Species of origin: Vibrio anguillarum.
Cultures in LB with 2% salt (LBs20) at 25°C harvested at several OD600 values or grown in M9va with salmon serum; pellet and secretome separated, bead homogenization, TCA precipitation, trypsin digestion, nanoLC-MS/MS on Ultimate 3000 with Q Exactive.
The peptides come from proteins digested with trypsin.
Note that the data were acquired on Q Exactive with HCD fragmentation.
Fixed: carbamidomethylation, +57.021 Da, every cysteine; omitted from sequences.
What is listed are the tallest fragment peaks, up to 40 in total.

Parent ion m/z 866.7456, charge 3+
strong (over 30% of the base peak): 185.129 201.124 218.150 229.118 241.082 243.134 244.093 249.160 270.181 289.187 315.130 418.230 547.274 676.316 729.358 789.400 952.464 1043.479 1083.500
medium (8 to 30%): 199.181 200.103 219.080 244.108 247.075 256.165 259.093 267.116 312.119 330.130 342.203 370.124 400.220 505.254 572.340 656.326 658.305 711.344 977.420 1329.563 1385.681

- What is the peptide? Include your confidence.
  LAATEGWAQDLLDMMYLEEEAAK (confident)

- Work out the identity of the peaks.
  952.464 -> y8, 789.400 -> y7, 676.316 -> y6, 289.187 -> y3, 218.150 -> y2, 185.129 -> b2, 418.230 -> y4, 229.118 -> int. DL, 315.130 -> int. AQD, 201.124 -> y2-17, 547.274 -> y5, 1043.479 -> b10, 729.358 -> b7, 244.093 -> int. QD, 1083.500 -> y9, 243.134 -> int. LE, 241.082 -> int. EE-18, 259.093 -> int. EE, 200.103 -> int. AQ, 342.203 -> int. DLL, 219.080 -> int. DM-28, 256.165 -> b3, 711.344 -> b7-18, 400.220 -> y4-18, 247.075 -> int. DM, 312.119 -> int. EEA-18, 330.130 -> int. EEA, 658.305 -> y6-18, 1329.563 -> y11, 244.108 -> int. GW

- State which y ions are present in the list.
  y2, y3, y4, y5, y6, y7, y8, y9 and y11.

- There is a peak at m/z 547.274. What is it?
  m/z 547.274 is y5: the last 5 residues (EEAAK), charge 1+.

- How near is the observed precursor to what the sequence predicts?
  Error in ppm: +4.6 (calculated m/z 866.7416).

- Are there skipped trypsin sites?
  Zero missed sites.